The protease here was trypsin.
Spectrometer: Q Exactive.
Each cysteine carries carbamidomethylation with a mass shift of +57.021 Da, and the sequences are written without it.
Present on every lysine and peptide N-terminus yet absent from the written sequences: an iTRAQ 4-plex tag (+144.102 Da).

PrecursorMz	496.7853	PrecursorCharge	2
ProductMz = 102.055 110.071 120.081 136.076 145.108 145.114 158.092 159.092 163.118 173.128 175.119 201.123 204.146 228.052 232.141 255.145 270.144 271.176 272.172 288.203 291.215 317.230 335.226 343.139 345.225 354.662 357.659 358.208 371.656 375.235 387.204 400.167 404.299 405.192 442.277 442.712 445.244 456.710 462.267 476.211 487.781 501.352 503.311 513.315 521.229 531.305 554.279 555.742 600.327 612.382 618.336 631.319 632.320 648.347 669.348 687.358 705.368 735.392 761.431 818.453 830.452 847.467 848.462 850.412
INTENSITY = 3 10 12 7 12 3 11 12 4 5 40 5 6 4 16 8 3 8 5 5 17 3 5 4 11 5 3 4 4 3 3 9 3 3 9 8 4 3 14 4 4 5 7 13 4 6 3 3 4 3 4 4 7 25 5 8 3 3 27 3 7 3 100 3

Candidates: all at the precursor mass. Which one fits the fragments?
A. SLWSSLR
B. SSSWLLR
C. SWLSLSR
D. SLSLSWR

(A)
b and y ion matches: 12 for A, 6 for B, 8 for C and 6 for D.

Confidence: 99%
Interpreted peaks: {"whole tag": 145.108, "y1-NH3": 158.092, "W immonium": 159.092, "internal SL-CO": 173.128, "y1": 175.119, "internal SL": 201.123, "a1": 204.146, "b1": 232.141, "y2-NH3": 271.176, "y2": 288.203, "a2": 317.230, "b2": 345.225, "y3-NH3": 358.208, "y3": 375.235, "internal LWS": 387.204, "y4-NH3": 445.244, "y4": 462.267, "prec-H2O^2+": 487.781, "a3": 503.311, "b3": 531.305, "b4-H2O": 600.327, "b4": 618.336, "y5-NH3": 631.319, "y5": 648.347, "b5-H2O": 687.358, "b5": 705.368, "y6": 761.431, "b6": 818.453}